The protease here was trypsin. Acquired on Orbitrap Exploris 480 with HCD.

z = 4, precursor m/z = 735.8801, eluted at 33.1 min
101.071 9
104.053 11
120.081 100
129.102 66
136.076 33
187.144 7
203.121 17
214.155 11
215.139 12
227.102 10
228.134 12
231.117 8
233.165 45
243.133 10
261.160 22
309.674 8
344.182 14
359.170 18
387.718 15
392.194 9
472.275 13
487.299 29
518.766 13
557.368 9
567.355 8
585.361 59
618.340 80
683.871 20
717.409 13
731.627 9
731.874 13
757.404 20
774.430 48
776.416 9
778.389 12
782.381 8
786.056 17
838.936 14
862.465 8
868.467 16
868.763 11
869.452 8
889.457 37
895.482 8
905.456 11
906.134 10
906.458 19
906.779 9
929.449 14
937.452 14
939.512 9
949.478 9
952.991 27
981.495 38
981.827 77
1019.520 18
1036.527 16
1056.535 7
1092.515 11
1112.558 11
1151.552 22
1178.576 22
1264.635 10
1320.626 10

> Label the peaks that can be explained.
487.299 = y4+ | 618.340 = y5+ +M | 309.674 = y5++ | 717.409 = y6+ +V | 774.430 = y7+ +G | 387.718 = y7++ | 889.457 = y8+ +D | 1036.527 = y9+ +F | 518.766 = y9++ | 1151.552 = y10+ +D | 1264.635 = y11+ +L | 937.452 = y16++ | 1178.576 = y21++ | 786.056 = y21+++ | 472.275 = b4+ | 585.361 = b5+ +I | 939.512 = b9+ | 683.871 = b13++ | 757.404 = b14++ +F | 838.936 = b15++ +Y | 895.482 = b16++ +L | 952.991 = b17++ +D | 1112.558 = b20++ +FDG | 129.102 = y1-H2O+ | 567.355 = b5-H2O+ | 557.368 = a5+ | 731.627 = parent-NH3++++ | 187.144 = int(TL-CO) | 203.121 = int(VM-CO) | 215.139 = int(TL) | 231.117 = int(VM) | 243.133 = int(LE) | 344.182 = int(TLE) | 101.071 = immonium Q | 104.053 = immonium M | 120.081 = immonium F | 136.076 = immonium Y | 731.874 = parent-NH3++++ iso1

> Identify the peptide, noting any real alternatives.
KTLEIPADAKGNQFYLDFDGVMSRPK, secure